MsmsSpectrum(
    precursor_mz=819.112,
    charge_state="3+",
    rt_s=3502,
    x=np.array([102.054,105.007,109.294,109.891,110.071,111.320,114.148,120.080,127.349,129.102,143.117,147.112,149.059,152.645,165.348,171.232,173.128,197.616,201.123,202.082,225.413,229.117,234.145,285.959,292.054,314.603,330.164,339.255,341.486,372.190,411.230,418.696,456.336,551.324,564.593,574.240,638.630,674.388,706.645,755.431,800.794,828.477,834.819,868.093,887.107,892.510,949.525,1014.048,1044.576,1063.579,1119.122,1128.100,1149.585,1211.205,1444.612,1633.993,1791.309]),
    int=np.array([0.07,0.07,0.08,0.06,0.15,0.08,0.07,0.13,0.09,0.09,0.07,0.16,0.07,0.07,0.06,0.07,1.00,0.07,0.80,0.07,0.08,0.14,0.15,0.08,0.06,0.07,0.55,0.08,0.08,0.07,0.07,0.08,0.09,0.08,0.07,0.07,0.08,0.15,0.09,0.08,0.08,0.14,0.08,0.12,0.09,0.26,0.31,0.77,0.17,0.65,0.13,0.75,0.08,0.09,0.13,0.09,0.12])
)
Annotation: y1 (147.112); y2 (234.145); y6 (674.388); y9 (1044.576); y15++ (828.477); y16++ (892.510); y17++ (949.525); y18++ (1014.048); y19++ (1063.579); y20++ (1128.100); b2 (201.123); b3 (330.164); y1-H2O (129.102); b4-H2O (411.230); a2 (173.128); int. EV (229.117); immonium E (102.054)
Best hit: SLEVENQSLRGVVQELQQAISK
ID confidence: fairly confident
Mods: none
Calculated monoisotopic mass: 2454.3078 Da
Intensity explained: 65%
Species: Homo sapiens
Measured neutral mass: 2454.314 Da
Order not fixed by the main ion series: S1-L2, S8-V13, Q14-L16, Q17-I20

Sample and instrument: In terms of species, the sample is from Homo sapiens. Frag. method: HCD.